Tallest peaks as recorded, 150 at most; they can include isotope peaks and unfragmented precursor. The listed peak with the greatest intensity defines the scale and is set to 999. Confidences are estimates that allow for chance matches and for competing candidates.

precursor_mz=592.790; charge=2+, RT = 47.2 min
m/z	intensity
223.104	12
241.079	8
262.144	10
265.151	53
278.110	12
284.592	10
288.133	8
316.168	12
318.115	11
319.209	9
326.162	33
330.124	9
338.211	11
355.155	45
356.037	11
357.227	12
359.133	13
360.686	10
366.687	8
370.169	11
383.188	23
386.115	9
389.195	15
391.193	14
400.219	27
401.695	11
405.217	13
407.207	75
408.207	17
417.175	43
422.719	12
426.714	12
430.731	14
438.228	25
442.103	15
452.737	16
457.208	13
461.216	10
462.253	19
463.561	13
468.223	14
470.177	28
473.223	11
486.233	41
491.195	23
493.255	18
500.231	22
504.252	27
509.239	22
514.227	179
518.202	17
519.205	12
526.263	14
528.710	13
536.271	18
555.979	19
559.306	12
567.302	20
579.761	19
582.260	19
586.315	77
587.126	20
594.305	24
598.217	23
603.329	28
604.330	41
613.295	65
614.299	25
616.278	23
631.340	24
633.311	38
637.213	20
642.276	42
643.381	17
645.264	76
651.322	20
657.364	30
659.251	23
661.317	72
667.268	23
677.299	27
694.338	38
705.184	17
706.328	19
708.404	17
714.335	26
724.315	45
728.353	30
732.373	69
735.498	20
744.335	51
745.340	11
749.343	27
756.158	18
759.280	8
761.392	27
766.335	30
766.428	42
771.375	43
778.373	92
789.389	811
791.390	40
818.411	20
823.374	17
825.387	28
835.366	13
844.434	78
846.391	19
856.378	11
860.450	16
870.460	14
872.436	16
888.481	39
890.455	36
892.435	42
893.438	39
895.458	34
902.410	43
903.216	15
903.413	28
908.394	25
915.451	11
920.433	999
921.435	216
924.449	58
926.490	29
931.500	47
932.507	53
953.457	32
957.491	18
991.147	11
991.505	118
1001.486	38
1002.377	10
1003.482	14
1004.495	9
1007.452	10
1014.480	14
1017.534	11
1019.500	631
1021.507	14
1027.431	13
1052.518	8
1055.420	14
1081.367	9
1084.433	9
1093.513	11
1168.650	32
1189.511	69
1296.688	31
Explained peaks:
265.151,y2 +VF
582.260,y5 +EGM
778.373,y7 +PV
407.207,b3 +KFM
504.252,b4 +P
603.329,b5 +V
732.373,b6 +E
366.687,b6++
789.389,b7 +G
920.433,b8 +M
1019.500,b9 +V
389.195,b3-H2O
771.375,b7-H2O
902.410,b8-H2O
1001.486,b9-H2O
761.392,a7
892.435,a8
991.505,a9
288.133,internal GMV
318.115,internal EGM
383.188,internal PVEG
417.175,internal VEGM
457.208,internal MPVE
514.227,internal PVEGM
613.295,internal PVEGMV
408.207,b3 isotope
614.299,internal PVEGMV isotope
893.438,a8 isotope
903.413,b8-H2O isotope
921.435,b8 isotope
Putative IDs: {"KFMPVEGMVF": 0.99}
Modified residues: none
Molecular formula: C56H85N11O13S2
Explained intensity: 58%
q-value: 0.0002
Protein: Testin (TES, Q9UGI8)
Location: 402-411
Taxon: Homo sapiens

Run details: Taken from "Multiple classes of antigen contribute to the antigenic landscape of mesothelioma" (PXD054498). Biological source: Homo sapiens. Keep in mind that nobody digested this sample with a protease before measuring it. The peptides were measured on Bruker Daltonics timsTOF series.